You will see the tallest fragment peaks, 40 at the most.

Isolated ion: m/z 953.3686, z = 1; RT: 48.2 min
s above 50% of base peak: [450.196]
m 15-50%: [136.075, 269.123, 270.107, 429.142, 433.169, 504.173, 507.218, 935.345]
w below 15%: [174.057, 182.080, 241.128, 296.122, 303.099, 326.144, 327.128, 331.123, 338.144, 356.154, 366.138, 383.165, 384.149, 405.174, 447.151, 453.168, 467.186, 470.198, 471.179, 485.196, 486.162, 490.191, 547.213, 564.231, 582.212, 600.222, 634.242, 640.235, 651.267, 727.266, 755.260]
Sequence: (+42.01)-MESGGPGNY
How sure: 0.99
Elemental formula: C39H56N10O16S; Monoisotopic mass: 952.3596 Da; Mass error: +1.8 ppm; Bonds covered: 6 of 8; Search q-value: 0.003; Source protein: Aminopeptidase B (Rnpep, Q8VCT3); Observed mass: 952.361 Da; Stretches of unproven order: S3-G4, P6-G7
Peak identities:
  136.08 Imm-Y
  174.06 b1
  182.08 y1
  269.12 internal-PGN
  296.12 y2
  303.10 b2
  326.14 internal-GPGN
  331.12 internal-ESGG
  429.14 b4-18
  433.17 y4-17
  447.15 b4
  450.20 y4
  486.16 b5-18
  490.19 y5-17
  504.17 b5
  507.22 y5
  547.21 y6-17
  634.24 y7-17
  640.24 b7-18
  651.27 y7
  755.26 b8-17
  935.35 prec-18

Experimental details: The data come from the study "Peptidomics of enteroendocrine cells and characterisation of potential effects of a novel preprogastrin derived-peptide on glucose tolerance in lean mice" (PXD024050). Species of origin: Mus musculus. The analysis was done without digesting the sample with a protease. The instrument in this experiment was Q Exactive.